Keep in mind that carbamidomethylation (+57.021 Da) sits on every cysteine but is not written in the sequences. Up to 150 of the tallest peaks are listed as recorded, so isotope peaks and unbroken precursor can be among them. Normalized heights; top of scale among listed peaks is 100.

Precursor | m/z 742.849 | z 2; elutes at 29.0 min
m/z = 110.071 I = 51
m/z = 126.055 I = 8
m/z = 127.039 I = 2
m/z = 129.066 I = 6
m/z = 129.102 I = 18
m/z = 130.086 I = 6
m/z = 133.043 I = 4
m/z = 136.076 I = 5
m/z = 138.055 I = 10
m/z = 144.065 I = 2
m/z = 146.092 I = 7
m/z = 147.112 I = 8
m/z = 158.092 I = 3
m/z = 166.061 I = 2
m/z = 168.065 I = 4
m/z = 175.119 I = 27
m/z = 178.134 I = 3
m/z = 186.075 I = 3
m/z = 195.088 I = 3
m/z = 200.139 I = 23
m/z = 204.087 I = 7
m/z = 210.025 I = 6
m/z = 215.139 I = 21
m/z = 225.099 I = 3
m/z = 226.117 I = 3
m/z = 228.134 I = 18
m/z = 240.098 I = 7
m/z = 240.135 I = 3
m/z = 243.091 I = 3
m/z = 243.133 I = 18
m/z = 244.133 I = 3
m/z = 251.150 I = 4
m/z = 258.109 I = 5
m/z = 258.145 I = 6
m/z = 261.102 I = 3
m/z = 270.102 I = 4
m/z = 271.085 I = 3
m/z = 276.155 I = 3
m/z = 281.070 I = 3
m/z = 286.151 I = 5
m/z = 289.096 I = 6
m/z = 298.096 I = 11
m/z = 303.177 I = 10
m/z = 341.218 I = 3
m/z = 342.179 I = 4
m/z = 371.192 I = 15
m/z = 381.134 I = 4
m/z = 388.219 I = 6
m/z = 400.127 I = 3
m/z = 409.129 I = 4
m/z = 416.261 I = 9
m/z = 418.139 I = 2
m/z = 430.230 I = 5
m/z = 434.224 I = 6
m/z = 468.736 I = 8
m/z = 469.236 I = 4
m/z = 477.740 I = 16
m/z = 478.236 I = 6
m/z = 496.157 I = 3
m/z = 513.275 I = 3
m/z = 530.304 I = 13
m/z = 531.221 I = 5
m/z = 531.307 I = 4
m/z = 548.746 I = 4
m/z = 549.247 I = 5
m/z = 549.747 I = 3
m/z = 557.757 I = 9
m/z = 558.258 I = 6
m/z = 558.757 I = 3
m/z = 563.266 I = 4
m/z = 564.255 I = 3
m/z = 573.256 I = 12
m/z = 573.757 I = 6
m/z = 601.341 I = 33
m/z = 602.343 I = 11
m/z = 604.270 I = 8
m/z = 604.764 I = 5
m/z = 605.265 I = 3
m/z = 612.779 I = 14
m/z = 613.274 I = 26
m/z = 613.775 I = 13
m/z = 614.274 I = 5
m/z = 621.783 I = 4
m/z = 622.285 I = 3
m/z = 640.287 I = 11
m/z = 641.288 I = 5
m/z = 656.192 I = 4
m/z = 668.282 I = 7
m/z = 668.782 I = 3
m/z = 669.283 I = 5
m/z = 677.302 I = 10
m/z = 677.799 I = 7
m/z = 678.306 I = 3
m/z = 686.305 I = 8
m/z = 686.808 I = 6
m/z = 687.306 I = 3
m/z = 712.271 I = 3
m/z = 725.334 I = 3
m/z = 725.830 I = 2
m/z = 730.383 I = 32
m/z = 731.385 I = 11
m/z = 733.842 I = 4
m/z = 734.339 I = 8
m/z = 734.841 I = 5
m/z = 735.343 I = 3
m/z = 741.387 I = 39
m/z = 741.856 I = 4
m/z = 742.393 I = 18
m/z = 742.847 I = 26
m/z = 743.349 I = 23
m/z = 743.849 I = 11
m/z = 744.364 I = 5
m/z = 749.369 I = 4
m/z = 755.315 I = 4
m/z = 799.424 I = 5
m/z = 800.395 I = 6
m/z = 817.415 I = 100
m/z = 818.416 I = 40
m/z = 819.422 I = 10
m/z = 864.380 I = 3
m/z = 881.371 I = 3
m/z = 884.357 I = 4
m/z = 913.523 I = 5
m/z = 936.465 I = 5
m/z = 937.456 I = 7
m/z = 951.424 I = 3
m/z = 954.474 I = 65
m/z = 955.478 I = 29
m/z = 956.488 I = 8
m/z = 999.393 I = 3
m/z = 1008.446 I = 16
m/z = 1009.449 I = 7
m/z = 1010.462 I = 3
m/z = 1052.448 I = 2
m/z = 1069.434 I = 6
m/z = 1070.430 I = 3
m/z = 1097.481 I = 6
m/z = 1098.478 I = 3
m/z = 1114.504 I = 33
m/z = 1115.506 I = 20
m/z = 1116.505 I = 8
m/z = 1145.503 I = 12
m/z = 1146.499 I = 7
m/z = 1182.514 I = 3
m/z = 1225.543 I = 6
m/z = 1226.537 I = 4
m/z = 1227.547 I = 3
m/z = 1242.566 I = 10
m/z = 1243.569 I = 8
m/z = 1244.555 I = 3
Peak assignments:
y1 +R	175.119
y2 +Q	303.177
y3 +L	416.261
y4 +N	530.304
y5 +A	601.341
y6 +E	730.383
y7 +S	817.415
y8 +H	954.474
y8²⁺	477.740
y9 +C	1114.504
y9²⁺	557.757
y10 +Q	1242.566
y10²⁺	621.783
y11²⁺ +E	686.305
b2 +LE	243.133
b3 +Q	371.192
b4 +C	531.221
b5 +H	668.282
b6 +S	755.315
b7 +E	884.357
b9 +AN	1069.434
b10 +L	1182.514
y1-NH3	158.092
y2-NH3	286.151
y4-NH3	513.275
y7-NH3	800.395
y8-H2O	936.465
y8-NH3	937.456
y8-H2O²⁺	468.736
y9-NH3	1097.481
y9-H2O²⁺	548.746
y9-NH3²⁺	549.247
y10-NH3	1225.543
y10-H2O²⁺	612.779
y10-NH3²⁺	613.274
y11-H2O²⁺	677.302
a2	215.139
a5	640.287
precursor-H2O²⁺	733.842
precursor-NH3²⁺	734.339
precursor²⁺	742.847
int. NL-CO	200.139
int. HS	225.099
int. NL	228.134
int. EQ-H2O	240.098
int. EQ	258.109
int. QC-CO	261.102
int. CH-CO	270.102
int. QC	289.096
int. CH	298.096
int. EQC-H2O	400.127
int. EQC	418.139
imm. H	110.071
imm. C(cam)	133.043
y8-H2O²⁺ iso1	469.236
y4 iso1	531.307
y9-NH3²⁺ iso1	549.747
y9²⁺ iso1	558.258
y9²⁺ iso2	558.757
y5 iso1	602.343
y10-NH3²⁺ iso1	613.775
y10-NH3²⁺ iso2	614.274
y10²⁺ iso1	622.285
a5 iso1	641.288
b5 iso1	669.283
y11-H2O²⁺ iso1	677.799
y11-H2O²⁺ iso2	678.306
y11²⁺ iso1	686.808
y11²⁺ iso2	687.306
y6 iso1	731.385
precursor-NH3²⁺ iso1	734.841
precursor-NH3²⁺ iso2	735.343
precursor²⁺ iso1	743.349
precursor²⁺ iso2	743.849
y7 iso1	818.416
y7 iso2	819.422
y8 iso1	955.478
y8 iso2	956.488
b9 iso1	1070.430
y9-NH3 iso1	1098.478
y9 iso1	1115.506
y9 iso2	1116.505
y10-NH3 iso1	1226.537
y10-NH3 iso2	1227.547
y10 iso1	1243.569
Ranked matches:
1. LEQCHSEANLQR | very high
Modifications: only the fixed ones
Chemical formula: C59H97N21O22S
Calculated monoisotopic mass: 1483.6838 Da
Explained intensity: 73%
Backbone bonds with an ion: 11 of 11
Observed mass: 1483.683 Da
Order taken from the database: none

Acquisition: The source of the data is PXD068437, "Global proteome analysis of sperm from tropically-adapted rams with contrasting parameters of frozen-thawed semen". The analysed material came from Ovis aries. The sample: strain: hair sheep. Protease: trypsin. The experiment used Q Exactive Plus as its mass spectrometer.